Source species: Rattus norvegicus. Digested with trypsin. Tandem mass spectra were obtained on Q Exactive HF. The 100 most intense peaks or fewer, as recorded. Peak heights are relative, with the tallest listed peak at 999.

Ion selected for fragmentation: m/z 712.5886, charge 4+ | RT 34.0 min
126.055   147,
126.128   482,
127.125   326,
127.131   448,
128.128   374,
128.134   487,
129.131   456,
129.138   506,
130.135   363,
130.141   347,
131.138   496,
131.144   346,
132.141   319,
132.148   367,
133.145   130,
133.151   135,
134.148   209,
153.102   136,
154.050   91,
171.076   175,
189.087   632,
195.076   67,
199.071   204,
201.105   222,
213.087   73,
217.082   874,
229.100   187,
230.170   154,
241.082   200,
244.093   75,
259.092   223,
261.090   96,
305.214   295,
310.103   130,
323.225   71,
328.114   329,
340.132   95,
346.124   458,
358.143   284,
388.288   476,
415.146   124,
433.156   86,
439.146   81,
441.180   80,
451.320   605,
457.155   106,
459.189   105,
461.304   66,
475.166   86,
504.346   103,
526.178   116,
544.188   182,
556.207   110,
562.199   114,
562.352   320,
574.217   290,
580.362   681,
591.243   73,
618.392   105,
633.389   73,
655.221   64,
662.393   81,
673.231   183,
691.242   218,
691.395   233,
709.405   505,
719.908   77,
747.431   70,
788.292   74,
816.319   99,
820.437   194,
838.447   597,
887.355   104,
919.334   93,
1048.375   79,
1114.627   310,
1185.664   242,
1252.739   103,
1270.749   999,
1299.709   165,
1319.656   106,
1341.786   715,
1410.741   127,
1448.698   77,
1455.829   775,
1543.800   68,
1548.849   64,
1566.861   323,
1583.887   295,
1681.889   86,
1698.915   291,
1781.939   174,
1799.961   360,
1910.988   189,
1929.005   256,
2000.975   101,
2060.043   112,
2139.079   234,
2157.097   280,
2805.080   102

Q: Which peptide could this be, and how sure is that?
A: SEESEEPMETDQNAK(tmtpro)EEEK(tmtpro) - 99%

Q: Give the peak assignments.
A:
| m/z | ion |
|---|---|
| 451.320 | y1 |
| 580.362 | y2 |
| 709.405 | y3 |
| 838.447 | y4 |
| 1270.749 | y5 |
| 1341.786 | y6 |
| 1455.829 | y7 |
| 1583.887 | y8 |
| 1698.915 | y9 |
| 1799.961 | y10 |
| 1929.005 | y11 |
| 2060.043 | y12 |
| 2157.097 | y13 |
| 217.082 | b2 |
| 346.124 | b3 |
| 433.156 | b4 |
| 562.199 | b5 |
| 691.242 | b6 |
| 788.292 | b7 |
| 919.334 | b8 |
| 1048.375 | b9 |
| 562.352 | y2-18 |
| 691.395 | y3-18 |
| 820.437 | y4-18 |
| 1252.739 | y5-18 |
| 662.393 | y6-18^2 |
| 719.908 | y7-17^2 |
| 1566.861 | y8-17 |
| 1681.889 | y9-17 |
| 1781.939 | y10-18 |
| 1910.988 | y11-18 |
| 2139.079 | y13-18 |
| 199.071 | b2-18 |
| 328.114 | b3-18 |
| 415.146 | b4-18 |
| 544.188 | b5-18 |
| 673.231 | b6-18 |
| 189.087 | a2 |
| 201.105 | internal-PM-28 |
| 229.100 | internal-PM |
| 241.082 | internal-EE-18 |
| 244.093 | internal-DQ |
| 259.092 | internal-EE |
| 261.090 | internal-ME |
| 340.132 | internal-EPM-18 |
| 358.143 | internal-EPM |
| 459.189 | internal-PMET |
| 475.166 | internal-EESE |
| 504.346 | internal-AK(tmtpro) |
| 574.217 | internal-PMETD |
| 618.392 | internal-NAK(tmtpro) |
| 633.389 | internal-AK(tmtpro)E |
| 747.431 | internal-NAK(tmtpro)E |
| 305.214 | cleaved tag |
| 126.128 | tag reporter |
| 127.125 | tag reporter |
| 127.131 | tag reporter |
| 128.128 | tag reporter |
| 128.134 | tag reporter |
| 129.131 | tag reporter |
| 129.138 | tag reporter |
| 130.135 | tag reporter |
| 130.141 | tag reporter |
| 131.138 | tag reporter |
| 131.144 | tag reporter |
| 132.141 | tag reporter |
| 132.148 | tag reporter |
| 133.145 | tag reporter |
| 133.151 | tag reporter |
| 134.148 | tag reporter |

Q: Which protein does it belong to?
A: Heat shock 70 kDa protein 4 (Hspa4, O88600), residues 503 to 521.

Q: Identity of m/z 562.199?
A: m/z 562.199 is assigned as b5, that is, the first 5 residues (SEESE), charge 1+.

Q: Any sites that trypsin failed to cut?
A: The count is 1, after K15.